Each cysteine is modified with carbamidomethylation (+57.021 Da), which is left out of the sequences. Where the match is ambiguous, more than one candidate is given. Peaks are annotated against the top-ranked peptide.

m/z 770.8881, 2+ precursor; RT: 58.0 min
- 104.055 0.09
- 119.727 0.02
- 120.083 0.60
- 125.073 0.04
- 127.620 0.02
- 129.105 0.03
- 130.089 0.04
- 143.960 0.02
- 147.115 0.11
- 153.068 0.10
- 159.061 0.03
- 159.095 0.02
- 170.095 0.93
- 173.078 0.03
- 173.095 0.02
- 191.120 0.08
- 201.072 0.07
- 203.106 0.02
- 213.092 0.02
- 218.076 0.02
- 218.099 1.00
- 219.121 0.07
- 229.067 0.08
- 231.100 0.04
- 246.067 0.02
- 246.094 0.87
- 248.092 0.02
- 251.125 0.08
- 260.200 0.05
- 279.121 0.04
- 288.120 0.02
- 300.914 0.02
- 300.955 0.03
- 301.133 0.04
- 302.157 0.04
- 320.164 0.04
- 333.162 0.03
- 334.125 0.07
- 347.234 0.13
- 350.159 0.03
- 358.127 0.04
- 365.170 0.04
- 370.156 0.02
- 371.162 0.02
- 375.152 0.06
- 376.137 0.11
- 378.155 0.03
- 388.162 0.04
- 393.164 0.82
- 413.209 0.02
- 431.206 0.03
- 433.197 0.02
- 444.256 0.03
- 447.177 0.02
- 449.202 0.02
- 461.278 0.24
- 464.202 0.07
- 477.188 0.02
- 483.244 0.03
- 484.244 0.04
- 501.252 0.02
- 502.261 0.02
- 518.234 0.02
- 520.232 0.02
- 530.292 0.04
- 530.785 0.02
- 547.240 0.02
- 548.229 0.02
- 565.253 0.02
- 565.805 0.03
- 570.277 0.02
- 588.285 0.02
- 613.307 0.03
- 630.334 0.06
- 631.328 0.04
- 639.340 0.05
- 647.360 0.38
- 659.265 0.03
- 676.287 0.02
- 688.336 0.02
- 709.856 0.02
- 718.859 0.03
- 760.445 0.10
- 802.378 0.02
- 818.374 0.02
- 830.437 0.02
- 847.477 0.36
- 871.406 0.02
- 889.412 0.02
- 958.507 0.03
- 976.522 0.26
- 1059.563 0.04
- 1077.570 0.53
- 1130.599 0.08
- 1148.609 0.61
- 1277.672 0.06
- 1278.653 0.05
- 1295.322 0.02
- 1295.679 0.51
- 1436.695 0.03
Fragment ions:
m/z 147.12: y1
m/z 260.20: y2
m/z 347.23: y3
m/z 461.28: y4
m/z 647.36: y5
m/z 760.45: y6
m/z 847.48: y7
m/z 976.52: y8
m/z 1077.57: y9
m/z 1148.61: y10
m/z 1295.68: y11
m/z 246.09: b2
m/z 393.16: b3
m/z 464.20: b4
m/z 565.25: b5
m/z 129.11: y1-H2O
m/z 130.09: y1-NH3
m/z 444.26: y4-NH3
m/z 630.33: y5-NH3
m/z 958.51: y8-H2O
m/z 1059.56: y9-H2O
m/z 1130.60: y10-H2O
m/z 565.81: y10-H2O²⁺
m/z 1277.67: y11-H2O
m/z 1278.65: y11-NH3
m/z 639.34: y11-H2O²⁺
m/z 229.07: b2-NH3
m/z 375.15: b3-H2O
m/z 376.14: b3-NH3
m/z 447.18: b4-NH3
m/z 547.24: b5-H2O
m/z 548.23: b5-NH3
m/z 676.29: b6-H2O
m/z 218.10: a2
m/z 365.17: a3
m/z 173.10: int. AT
m/z 203.11: int. TE-CO
m/z 213.09: int. TE-H2O
m/z 231.10: int. TE
m/z 251.13: int. MF-CO
m/z 279.12: int. MF
m/z 301.13: int. WN
m/z 320.16: int. FAT
m/z 350.16: int. MFA
m/z 501.25: int. SIWN
m/z 104.06: M immonium
m/z 120.08: F immonium
m/z 159.10: W immonium
First choice: NMFATESIWNSIK (firm, 99%)
Formula: C69H105N17O21S
Calculated mass: 1539.7392 Da
Precursor mass error: +14.6 ppm
Bonds covered: 11 of 12
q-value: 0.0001
Residues the ladder does not order: N1-M2

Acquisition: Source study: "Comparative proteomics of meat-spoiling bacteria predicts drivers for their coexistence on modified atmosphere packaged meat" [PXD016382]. Sample conditions: material: bacterial cells; medium: meat simulation medium; time: exponential growth phase. Proteolysis was carried out with trypsin. How were the spectra acquired? On Q Exactive HF-X, using HCD.